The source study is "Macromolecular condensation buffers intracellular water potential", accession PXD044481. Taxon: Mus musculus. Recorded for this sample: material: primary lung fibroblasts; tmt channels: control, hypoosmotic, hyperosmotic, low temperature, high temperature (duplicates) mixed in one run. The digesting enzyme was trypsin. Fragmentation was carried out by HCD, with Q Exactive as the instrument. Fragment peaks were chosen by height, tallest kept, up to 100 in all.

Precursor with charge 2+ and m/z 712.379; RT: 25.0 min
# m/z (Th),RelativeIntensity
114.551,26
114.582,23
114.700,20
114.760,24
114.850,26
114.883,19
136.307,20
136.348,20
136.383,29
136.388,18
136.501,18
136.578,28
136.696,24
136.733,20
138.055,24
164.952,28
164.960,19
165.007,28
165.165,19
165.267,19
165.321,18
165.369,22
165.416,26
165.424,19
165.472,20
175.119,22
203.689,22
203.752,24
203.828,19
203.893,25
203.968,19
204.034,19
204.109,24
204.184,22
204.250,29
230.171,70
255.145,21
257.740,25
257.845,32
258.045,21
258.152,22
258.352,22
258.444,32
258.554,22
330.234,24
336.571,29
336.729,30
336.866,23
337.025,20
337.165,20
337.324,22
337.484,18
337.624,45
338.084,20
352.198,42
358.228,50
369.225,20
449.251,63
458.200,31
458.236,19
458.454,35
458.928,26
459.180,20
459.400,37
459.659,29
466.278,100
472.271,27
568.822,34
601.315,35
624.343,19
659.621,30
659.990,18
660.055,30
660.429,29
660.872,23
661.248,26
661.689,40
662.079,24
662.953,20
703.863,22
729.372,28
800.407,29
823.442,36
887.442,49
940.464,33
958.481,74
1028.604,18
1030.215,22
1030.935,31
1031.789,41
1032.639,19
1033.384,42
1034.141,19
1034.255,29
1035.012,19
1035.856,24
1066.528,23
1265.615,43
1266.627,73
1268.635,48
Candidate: (+229.16)-QNEQASAPPPR (confidence 0.99)
Modifications: a TMT 6/10/11-plex tag on the N-terminus
Chemical formula: C57[13C]4H99N18[15N]O20
Share of listed intensity explained: 28%
Protein match: 182 kDa tankyrase-1-binding protein (Tnks1bp1, P58871)
Species: Mus musculus
Fragment assignments:
y4	466.278
b7	958.481
tag ion	230.171
y4-NH3	449.251
b1	358.228
b6	887.442
y3-NH3	352.198
y8	823.442
b3	601.315
b7-H2O	940.464
b5	800.407
b4	729.372
b2	472.271
a1	330.234
y10	1066.528
y1	175.119
parent-NH3²⁺	703.863
y2-NH3	255.145
y3	369.225
y6	624.343